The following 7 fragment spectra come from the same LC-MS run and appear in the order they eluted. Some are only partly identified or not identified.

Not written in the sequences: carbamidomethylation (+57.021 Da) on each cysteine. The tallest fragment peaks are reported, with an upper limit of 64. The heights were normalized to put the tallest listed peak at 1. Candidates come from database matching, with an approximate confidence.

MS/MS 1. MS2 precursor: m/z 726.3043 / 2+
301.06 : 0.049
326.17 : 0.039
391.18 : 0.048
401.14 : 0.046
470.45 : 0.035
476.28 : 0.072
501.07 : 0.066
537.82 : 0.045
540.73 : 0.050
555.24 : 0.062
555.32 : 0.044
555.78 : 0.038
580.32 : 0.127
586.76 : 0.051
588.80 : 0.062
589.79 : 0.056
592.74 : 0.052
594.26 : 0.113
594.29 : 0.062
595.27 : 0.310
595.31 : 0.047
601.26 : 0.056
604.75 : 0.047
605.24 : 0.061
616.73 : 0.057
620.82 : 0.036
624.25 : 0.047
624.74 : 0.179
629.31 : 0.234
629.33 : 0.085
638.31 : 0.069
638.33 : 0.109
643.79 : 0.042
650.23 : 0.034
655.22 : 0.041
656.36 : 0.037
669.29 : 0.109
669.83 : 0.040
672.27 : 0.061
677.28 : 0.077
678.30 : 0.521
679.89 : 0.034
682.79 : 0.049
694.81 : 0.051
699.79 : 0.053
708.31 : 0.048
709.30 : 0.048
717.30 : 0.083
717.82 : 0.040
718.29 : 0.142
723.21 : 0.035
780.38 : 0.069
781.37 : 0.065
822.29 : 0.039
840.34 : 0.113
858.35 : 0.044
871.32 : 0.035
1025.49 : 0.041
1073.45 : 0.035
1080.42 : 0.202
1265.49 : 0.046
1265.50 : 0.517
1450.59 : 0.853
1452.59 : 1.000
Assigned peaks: 594.26 y5; 780.38 y7; 1080.42 y9; 604.75 y10²⁺; 1265.50 y11; 682.79 y12²⁺; 858.35 b8; 391.18 y3-H2O; 624.25 y11-H2O²⁺; 624.74 y11-NH3²⁺; 655.22 b6-NH3; 840.34 b8-H2O; 717.30 precursor-H2O²⁺
Potential peptides: {"SVGQGY(+79.97)SVGQSM(+15.99)R": "98%"}
Share of listed intensity explained: 22%
Source protein: Activity-dependent neuroprotector homeobox protein (ADNP, Q9H2P0)
Residues: 336-348
Observed mass: 1450.594 Da

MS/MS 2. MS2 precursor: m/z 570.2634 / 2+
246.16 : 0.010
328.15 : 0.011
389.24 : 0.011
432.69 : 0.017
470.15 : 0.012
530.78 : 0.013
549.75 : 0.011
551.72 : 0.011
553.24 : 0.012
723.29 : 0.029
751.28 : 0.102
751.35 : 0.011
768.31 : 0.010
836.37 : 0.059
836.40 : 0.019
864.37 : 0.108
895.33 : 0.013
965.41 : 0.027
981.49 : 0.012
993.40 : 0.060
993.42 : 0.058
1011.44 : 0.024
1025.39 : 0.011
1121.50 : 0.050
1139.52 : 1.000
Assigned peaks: 389.24 y3; 751.28 b5; 864.37 b6; 432.69 b6²⁺; 993.40 b7; 470.15 b3-NH3; 723.29 a5; 836.37 a6; 965.41 a7; 1139.52 precursor
Potential peptides: {"SRY(+79.97)TYLEK": "75%", "SRYTY(+79.97)LEK": "10%"}
Positional isomers that this scan does not fully resolve.
Source protein: Ubiquitin carboxyl-terminal hydrolase 7 (USP7, Q93009)
Residues: 1089-1096
Observed mass: 1138.512 Da

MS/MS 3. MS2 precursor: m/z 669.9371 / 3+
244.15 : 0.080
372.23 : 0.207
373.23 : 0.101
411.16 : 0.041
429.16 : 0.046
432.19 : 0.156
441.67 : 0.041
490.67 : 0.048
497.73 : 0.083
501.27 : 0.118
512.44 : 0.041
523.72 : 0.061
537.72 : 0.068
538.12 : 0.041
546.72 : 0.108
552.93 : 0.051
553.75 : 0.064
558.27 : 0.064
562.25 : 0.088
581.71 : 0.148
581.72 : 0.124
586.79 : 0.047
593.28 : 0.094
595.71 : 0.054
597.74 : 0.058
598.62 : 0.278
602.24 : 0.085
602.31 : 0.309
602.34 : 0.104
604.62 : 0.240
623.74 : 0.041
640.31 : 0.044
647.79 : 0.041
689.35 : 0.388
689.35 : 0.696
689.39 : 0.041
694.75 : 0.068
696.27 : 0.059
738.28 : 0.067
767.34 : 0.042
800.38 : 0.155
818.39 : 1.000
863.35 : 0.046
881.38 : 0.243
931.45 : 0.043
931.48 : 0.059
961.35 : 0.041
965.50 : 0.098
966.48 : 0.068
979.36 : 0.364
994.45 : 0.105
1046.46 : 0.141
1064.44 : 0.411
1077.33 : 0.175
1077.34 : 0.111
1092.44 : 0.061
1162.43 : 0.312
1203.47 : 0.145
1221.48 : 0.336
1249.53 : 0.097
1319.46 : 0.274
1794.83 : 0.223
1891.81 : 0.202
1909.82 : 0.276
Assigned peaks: 501.27 y4; 602.31 y5; 689.35 y6; 818.39 y7; 931.48 y8; 738.28 b6; 1077.33 b9; 595.71 b10²⁺; 1319.46 b11; 800.38 y7-H2O; 558.27 y10-H3PO4²⁺; 640.31 b6-H3PO4; 979.36 b9-H3PO4; 1092.44 b10-H3PO4; 546.72 b10-H3PO4²⁺; 1221.48 b11-H3PO4
Potential peptides: {"S(+79.97)RPTSEGS(+79.97)DIESTEPQK": "40%", "SRPTS(+79.97)EGS(+79.97)DIESTEPQK": "30%", "SRPT(+79.97)SEGS(+79.97)DIESTEPQK": "30%"}
Positional isomers that this scan does not fully resolve.
Source protein: La-related protein 7 (LARP7, Q4G0J3)
Residues: 254-270
Observed mass: 2006.789 Da

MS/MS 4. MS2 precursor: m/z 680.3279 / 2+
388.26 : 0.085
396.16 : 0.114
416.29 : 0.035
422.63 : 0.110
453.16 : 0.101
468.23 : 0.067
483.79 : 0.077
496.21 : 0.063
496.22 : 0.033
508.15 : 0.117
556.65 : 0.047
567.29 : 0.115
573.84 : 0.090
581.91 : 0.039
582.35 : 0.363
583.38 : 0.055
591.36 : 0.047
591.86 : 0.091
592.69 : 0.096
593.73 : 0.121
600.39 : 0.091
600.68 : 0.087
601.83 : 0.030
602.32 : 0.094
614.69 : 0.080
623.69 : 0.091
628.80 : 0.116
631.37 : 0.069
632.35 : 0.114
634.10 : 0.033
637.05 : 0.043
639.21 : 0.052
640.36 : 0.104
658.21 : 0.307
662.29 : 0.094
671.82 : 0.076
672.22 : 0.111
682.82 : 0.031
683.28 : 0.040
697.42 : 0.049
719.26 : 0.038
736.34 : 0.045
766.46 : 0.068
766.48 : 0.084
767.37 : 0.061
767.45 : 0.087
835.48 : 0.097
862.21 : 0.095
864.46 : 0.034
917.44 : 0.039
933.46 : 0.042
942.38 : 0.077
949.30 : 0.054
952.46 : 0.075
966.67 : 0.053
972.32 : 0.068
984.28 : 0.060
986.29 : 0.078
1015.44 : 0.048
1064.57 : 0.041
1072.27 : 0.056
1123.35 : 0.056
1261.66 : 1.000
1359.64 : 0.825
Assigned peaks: 416.29 y3; 600.39 y5; 767.37 y6; 1064.57 y9; 496.21 b4; 766.46 y7-H3PO4; 933.46 y8-H2O; 483.79 y9-H3PO4²⁺; 662.29 b6-H3PO4; 671.82 precursor-NH3²⁺; 1359.64 precursor
Potential peptides: {"S(+79.97)KLSPS(+79.97)PSLRK": "70%", "SKLS(+79.97)PS(+79.97)PSLRK": "15%", "other": "15%"}
Positional isomers that this scan does not fully resolve.
Source protein: Zinc finger CCCH domain-containing protein 13 (ZC3H13, Q5T200)
Residues: 204-214
Observed mass: 1358.641 Da

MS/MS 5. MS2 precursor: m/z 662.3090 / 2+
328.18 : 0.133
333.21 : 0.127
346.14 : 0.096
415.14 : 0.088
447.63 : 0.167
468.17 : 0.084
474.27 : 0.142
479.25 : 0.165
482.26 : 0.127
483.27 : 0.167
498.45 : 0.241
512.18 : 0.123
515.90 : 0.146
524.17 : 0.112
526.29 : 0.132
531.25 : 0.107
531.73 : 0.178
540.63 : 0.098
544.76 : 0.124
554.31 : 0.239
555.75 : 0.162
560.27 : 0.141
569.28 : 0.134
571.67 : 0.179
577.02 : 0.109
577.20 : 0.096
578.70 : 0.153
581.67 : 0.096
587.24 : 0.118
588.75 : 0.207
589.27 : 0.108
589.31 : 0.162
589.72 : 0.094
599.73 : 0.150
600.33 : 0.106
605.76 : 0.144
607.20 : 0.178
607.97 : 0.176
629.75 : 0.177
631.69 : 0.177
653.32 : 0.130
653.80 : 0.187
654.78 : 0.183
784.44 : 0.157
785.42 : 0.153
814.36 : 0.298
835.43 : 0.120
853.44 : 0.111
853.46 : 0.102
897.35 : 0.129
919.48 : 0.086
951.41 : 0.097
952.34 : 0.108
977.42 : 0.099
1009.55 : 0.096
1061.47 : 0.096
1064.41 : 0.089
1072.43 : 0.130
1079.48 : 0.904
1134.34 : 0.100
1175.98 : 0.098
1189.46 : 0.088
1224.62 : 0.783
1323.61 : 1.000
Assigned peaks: 600.33 y5; 951.41 y8; 1079.48 y9; 605.76 y10²⁺; 1064.41 b9; 853.44 y8-H3PO4; 1061.47 y9-H2O; 531.73 y9-NH3²⁺
Potential peptides: {"IMQSPS(+79.97)PENLK": "55%", "IMQS(+79.97)PSPENLK": "40%"}
Positional isomers that this scan does not fully resolve.
Source protein: Midasin (MDN1, Q9NU22)
Residues: 2489-2499
Observed mass: 1322.603 Da

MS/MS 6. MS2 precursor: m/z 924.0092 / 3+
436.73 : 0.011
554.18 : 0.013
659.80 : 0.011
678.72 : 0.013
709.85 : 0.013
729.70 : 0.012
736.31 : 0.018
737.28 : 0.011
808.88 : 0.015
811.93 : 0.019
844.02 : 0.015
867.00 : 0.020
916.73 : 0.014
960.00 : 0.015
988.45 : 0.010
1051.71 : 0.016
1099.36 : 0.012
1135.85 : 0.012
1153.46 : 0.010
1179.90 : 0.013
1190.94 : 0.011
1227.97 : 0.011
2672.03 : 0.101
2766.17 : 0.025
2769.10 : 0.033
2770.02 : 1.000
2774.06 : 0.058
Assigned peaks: 736.31 y12²⁺; 1099.36 b9; 678.72 b12²⁺; 2770.02 precursor
Potential peptides: {"DGDEKT(+79.97)DEEAEGPY(+79.97)SDNEMLTHK": "30%", "DGDEKT(+79.97)DEEAEGPYSDNEMLT(+79.97)HK": "10%", "DGDEKT(+79.97)DEEAEGPYS(+79.97)DNEMLTHK": "10%", "other": "50%"}
Positional isomers that this scan does not fully resolve.
Observed mass: 2769.006 Da

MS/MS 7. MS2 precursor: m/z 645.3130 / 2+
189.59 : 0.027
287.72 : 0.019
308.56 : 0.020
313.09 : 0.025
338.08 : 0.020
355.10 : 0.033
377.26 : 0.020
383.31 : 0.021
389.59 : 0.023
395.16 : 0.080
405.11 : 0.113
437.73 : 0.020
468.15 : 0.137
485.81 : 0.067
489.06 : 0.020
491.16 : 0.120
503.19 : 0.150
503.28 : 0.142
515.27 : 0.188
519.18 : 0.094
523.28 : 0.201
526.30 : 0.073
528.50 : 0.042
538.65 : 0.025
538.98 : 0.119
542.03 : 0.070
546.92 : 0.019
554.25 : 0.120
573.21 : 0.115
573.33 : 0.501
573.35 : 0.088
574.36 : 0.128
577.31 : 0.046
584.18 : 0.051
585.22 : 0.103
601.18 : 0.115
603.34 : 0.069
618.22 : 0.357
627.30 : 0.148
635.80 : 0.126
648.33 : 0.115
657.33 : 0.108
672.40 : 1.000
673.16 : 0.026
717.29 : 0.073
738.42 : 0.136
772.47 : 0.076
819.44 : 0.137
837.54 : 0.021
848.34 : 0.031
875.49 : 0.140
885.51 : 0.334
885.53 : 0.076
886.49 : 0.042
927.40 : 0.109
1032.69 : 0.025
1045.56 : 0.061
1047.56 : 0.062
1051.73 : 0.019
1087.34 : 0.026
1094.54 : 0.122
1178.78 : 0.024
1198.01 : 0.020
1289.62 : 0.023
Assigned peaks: 573.33 y5; 672.40 y6; 885.51 y8; 1045.56 y9; 523.28 y9²⁺; 405.11 b3; 618.22 b5; 717.29 b6; 927.40 b8-H2O; 1289.62 precursor; 503.19 int ECNV
Potential peptides: {"DECNVVEVVAR": "90%"}
Share of listed intensity explained: 44%
Source protein: Nucleoplasmin-3 (NPM3, O75607)
Residues: 77-87
Observed mass: 1288.611 Da

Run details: The sample was obtained from Homo sapiens. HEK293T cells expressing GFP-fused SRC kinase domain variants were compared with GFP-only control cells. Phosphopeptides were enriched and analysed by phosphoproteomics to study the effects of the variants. Sample conditions: strain: HEK293T; material: cell lysate; extract: TiO2 phosphopeptide enrichment. Digestion: trypsin.